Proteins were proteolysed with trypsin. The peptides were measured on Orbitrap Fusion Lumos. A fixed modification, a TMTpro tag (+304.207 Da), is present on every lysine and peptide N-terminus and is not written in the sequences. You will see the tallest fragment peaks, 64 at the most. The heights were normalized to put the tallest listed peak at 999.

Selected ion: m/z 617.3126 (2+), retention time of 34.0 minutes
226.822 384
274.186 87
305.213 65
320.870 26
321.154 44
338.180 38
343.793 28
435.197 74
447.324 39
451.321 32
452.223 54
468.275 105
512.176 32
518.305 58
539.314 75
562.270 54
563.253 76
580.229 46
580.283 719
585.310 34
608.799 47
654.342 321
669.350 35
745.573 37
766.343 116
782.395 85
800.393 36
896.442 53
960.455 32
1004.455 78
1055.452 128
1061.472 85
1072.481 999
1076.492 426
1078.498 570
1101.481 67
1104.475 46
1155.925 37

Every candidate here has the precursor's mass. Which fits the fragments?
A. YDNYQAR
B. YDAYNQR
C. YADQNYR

C fits best. The number of matched b and y ions is 2 for A, 4 for B and 9 for C.

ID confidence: 0.99
Annotation: [(338.18, "y2"), (452.22, "y3"), (580.28, "y4"), (766.34, "y6"), (468.28, "b1"), (539.31, "b2"), (654.34, "b3"), (782.40, "b4"), (896.44, "b5"), (321.15, "y2-17"), (435.20, "y3-17"), (562.27, "y4-18"), (563.25, "y4-17"), (608.80, "precursor-17^2+"), (305.21, "intact tag")]